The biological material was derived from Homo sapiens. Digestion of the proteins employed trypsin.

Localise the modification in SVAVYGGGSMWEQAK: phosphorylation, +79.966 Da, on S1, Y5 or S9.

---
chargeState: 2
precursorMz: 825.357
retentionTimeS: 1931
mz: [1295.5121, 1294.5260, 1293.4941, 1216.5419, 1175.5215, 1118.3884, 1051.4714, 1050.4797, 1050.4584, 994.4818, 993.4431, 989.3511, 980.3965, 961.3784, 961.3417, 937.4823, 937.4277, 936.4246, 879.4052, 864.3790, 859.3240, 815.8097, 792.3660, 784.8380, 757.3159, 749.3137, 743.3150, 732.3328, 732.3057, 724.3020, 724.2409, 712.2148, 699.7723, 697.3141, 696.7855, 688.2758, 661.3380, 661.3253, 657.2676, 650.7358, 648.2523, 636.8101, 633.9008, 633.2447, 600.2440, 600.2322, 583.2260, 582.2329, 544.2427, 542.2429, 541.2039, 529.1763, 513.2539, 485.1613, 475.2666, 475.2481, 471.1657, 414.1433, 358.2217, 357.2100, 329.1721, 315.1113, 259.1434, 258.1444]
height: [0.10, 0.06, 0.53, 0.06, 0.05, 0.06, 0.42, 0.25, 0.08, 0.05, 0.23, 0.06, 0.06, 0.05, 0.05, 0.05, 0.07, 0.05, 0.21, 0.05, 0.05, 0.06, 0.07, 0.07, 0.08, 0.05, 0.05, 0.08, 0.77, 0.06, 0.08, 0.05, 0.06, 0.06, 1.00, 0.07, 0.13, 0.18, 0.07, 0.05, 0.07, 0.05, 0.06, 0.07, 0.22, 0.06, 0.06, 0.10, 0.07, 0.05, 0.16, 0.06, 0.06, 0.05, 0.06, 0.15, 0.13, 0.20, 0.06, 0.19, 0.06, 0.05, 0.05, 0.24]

site: Y5 | peptide: SVAVY[Phospho]GGGSMWEQAK. y12++ at 696.7855, y13++ at 732.3057 and y11+ at 1293.4941 can be explained by Y5 but not by S1. The modification must be on Y5, not on S9, to fit b5+ at 600.2440, y7+ at 879.4052 and y9+ at 993.4431.

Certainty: near certain
Peaks accounted for:
475.2481,y4+
661.3253,y5+
792.3660,y6+
879.4052,y7+
936.4246,y8+
993.4431,y9+
1050.4584,y10+
1293.4941,y11+
696.7855,y12++
732.3057,y13++
258.1444,b3+
357.2100,b4+
600.2440,b5+
657.2676,b6+
688.2758,y12-NH3++
582.2329,b5-H2O+
414.1433,AVY[Phospho] internal
471.1657,AVY[Phospho]G internal